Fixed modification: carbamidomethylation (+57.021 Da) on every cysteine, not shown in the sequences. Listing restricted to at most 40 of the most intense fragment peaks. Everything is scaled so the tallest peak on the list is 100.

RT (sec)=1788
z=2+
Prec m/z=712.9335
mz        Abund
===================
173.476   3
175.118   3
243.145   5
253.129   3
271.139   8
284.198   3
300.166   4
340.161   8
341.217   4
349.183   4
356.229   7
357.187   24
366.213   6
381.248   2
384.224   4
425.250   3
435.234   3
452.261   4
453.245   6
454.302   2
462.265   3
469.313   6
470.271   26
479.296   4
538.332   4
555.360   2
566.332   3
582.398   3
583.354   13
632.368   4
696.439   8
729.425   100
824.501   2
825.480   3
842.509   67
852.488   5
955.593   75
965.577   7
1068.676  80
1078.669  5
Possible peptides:
1. NK[GG]LILPGLISSR, 0.99
PTMs: a diglycine remnant of ubiquitin on K2; Chemical formula: C63H113N19O18; Calculated monoisotopic mass: 1423.8511 Da; Share of listed intensity explained: 87%
Peaks accounted for: 175.118 y1, 284.198 GLI internal, 340.161 b2-17, 349.183 y3, 356.229 K[GG]L internal, 357.187 b2, 381.248 ILPG internal, 452.261 b3-18, 453.245 b3-17, 462.265 y4, 469.313 K[GG]LI internal, 470.271 b3, 555.360 a4, 566.332 b4-17, 582.398 K[GG]LIL internal, 583.354 b4, 632.368 y6, 696.439 b5, 729.425 y7, 824.501 y8-18, 825.480 y8-17, 842.509 y8, 955.593 y9, 1068.676 y10

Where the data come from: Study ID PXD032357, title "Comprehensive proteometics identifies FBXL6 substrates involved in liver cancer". Taxonomy: Mus musculus. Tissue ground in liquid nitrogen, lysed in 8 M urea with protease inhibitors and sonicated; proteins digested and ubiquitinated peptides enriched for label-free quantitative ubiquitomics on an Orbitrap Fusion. The sample: material: liver tissue; health: normal tissue. Peptides were generated by digestion with trypsin. Instrument and fragmentation method: Orbitrap Fusion, HCD.